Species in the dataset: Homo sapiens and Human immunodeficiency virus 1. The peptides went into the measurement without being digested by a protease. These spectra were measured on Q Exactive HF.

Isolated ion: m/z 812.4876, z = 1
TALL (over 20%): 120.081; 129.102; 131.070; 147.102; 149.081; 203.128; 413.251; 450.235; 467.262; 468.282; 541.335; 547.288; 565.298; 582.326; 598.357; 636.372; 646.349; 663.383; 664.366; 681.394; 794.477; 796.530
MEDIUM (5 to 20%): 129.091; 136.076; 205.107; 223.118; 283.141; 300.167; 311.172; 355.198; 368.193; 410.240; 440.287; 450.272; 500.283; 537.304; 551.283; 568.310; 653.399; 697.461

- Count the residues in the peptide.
  8 residues.

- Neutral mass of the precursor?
  811.480 Da, calculated as (m/z − 1.00728) × 1.

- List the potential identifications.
  LTGPVNVL (almost certain)

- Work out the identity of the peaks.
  [(681.39, "b7"), (664.37, "b7-NH3"), (565.30, "b6-NH3"), (598.36, "y6"), (663.38, "b7-H2O"), (541.34, "y5"), (468.28, "b5"), (582.33, "b6"), (794.48, "p-H2O"), (653.40, "a7"), (440.29, "a5"), (355.20, "int TGPV"), (450.27, "b5-H2O"), (368.19, "int GPVN"), (410.24, "int PVNV"), (311.17, "int PVN")]

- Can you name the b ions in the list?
  b5, b6 and b7.